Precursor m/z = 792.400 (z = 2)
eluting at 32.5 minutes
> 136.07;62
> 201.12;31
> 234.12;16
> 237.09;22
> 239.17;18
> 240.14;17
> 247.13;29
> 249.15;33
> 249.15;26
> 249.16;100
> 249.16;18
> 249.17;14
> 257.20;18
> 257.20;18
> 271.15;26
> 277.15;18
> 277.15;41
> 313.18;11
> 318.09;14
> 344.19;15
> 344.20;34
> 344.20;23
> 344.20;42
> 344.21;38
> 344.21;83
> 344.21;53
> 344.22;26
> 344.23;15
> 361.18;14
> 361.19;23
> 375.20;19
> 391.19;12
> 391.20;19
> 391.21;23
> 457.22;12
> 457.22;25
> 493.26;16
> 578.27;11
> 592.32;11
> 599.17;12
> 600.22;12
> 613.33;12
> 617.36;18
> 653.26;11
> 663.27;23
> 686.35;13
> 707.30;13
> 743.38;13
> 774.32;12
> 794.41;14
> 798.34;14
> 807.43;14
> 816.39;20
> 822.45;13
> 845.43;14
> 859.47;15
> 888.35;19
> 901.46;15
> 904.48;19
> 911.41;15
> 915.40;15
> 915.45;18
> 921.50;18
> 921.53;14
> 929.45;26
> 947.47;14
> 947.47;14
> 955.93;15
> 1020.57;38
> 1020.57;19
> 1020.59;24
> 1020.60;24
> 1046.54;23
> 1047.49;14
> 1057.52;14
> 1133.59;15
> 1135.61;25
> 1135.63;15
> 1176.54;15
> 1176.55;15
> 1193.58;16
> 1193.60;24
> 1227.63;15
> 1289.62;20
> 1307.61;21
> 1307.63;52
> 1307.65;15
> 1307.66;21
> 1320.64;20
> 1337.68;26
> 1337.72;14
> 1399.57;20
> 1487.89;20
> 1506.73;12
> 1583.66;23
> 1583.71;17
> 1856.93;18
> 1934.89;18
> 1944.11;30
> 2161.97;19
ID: YLNFVKGVVDSDDL (prob. 99%)
PTMs: none; Formula: C72H110N16O24; Calculated mass: 1582.7879 Da; Explained intensity: 28%; Protein: Endoplasmin (HSP90B1, P14625); Location: 429-442; Neutral mass: 1582.785 Da
Matched peaks:
247.13,y2
663.27,y6
947.47,y9
1046.54,y10
1193.60,y11
1307.65,y12
277.15,b2
391.20,b3
822.45,b7
921.53,b8
1020.59,b9
1135.61,b10
1337.68,b12
929.45,y9-H2O
1289.62,y12-H2O
904.48,b8-NH3
1320.64,b12-NH3
249.16,a2
318.09,int(DSD)
361.19,int(NFV)
375.20,int(LNF)
136.07,imm(Y)

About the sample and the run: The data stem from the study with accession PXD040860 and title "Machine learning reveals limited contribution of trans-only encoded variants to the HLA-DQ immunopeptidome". Sample origin: Homo sapiens. Sample conditions: run type: fraction series; strain: IHW09084; material: HLA-homozygous B lymphoblastoid cells; medium: RPMI with 15% fetal bovine serum and sodium pyruvate; extract: HLA-DQ-bound peptides (SPVL3 antibody affinity eluate); fraction: RP-HPLC fraction 24. Digestion: none; peptides measured without protease treatment. MS used: TripleTOF 5600.